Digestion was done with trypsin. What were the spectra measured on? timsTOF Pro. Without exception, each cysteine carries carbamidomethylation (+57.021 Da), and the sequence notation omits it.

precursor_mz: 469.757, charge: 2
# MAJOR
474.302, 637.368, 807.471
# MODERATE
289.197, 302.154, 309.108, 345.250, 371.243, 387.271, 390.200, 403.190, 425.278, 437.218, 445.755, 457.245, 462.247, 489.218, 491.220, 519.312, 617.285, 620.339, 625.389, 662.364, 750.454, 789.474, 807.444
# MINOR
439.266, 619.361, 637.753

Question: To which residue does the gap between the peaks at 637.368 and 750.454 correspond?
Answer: Observed 113.086, residue mass 113.084, matched to leucine or isoleucine (L/I).

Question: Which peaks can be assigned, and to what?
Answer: 387.27 -> y3+ +VIR; 474.30 -> y4+ +S; 637.37 -> y5+ +Y; 750.45 -> y6+ +L; 807.47 -> y7+ +G; 302.15 -> b3+ +MGL; 619.36 -> y5-H2O+; 620.34 -> y5-NH3+

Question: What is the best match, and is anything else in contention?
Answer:
- MGLYSVIR (confidence 90%)

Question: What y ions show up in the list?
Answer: y3, y4, y5, y6 and y7.

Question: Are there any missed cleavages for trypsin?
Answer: No.